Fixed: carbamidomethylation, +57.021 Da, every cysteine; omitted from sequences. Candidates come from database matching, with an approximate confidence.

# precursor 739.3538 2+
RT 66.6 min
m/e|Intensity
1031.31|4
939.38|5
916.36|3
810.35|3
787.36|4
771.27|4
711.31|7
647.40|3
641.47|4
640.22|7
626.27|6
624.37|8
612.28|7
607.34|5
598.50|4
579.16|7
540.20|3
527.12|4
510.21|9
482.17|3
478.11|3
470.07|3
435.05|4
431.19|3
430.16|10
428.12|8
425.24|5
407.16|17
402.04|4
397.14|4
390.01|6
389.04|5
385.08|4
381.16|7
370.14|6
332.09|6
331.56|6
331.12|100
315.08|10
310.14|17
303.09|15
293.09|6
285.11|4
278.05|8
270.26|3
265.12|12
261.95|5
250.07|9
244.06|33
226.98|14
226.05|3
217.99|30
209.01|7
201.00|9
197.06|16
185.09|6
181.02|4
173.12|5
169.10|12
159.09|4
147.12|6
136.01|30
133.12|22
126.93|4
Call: CGLVPVLAENYEN (confident)
Molecular formula: C64H100N16O22S; Monoisotopic mass: 1476.6919 Da; Error: +0.8 ppm; Backbone bonds with an ion: 10 of 12; Neutral mass: 1476.693 Da; Order not shown by the fragments: C1-G2, L7-A8
Fragment annotation: y1 at 133.12, immonium Y at 136.01, b2-NH3 at 201.00, b2 at 217.99, y2-H2O at 244.06, y2 at 261.95, a3 at 303.09, b3 at 331.12, y3-H2O at 407.16, y3 at 425.24, b4 at 430.16, b4 iso1 at 431.19, b5-NH3 at 510.21, b5 at 527.12, b6 at 626.27, b8 at 810.35, b9 at 939.38

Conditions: The proteins had been digested by trypsin. Fragmentation used: HCD. The fragment scans are low resolution (about ±0.5 m/z).